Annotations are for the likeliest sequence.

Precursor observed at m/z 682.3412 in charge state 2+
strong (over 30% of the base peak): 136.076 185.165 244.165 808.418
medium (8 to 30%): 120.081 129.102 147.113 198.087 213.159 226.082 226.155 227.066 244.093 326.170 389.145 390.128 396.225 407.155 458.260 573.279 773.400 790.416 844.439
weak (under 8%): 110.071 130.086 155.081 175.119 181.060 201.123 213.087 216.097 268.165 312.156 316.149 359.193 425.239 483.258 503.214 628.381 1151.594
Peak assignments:
- y1-H2O, 129.102
- y1-NH3, 130.086
- Imm-Y, 136.076
- y1, 147.113
- int TV, 201.123
- int DP, 213.087
- a2, 216.097
- b2-H2O, 226.082
- y2-H2O, 226.155
- b2-NH3, 227.066
- b2, 244.093
- y2, 244.165
- int VDP, 312.156
- int TVD, 316.149
- y3, 359.193
- b3-H2O, 389.145
- b3-NH3, 390.128
- b3, 407.155
- y4, 458.260
- b4-NH3, 503.214
- y7, 773.400
- y8, 844.439
Interpretation: QDYLATVDVDPK 0.99
Mods: none
Calculated monoisotopic mass: 1362.6667 Da
Precursor error: +0.8 ppm
Explained intensity: 62%
Bonds covered: 8 of 11
Measured neutral mass: 1362.668 Da

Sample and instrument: The study covers Spodoptera frugiperda and Trichoplusia ni. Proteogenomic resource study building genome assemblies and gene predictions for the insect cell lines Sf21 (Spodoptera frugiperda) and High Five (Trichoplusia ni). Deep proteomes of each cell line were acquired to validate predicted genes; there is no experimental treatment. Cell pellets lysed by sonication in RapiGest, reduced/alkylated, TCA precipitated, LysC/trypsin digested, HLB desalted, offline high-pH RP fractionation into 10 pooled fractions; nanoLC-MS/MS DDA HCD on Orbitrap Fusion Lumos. Sample conditions: strain: Sf21; material: cells; extract: tryptic peptides, high pH reversed-phase prefractionated; method: MaxQuant Andromeda peak list, HCD FTMS. Digested with trypsin. The software merged each recognised isotope cluster into one peak at charge 1.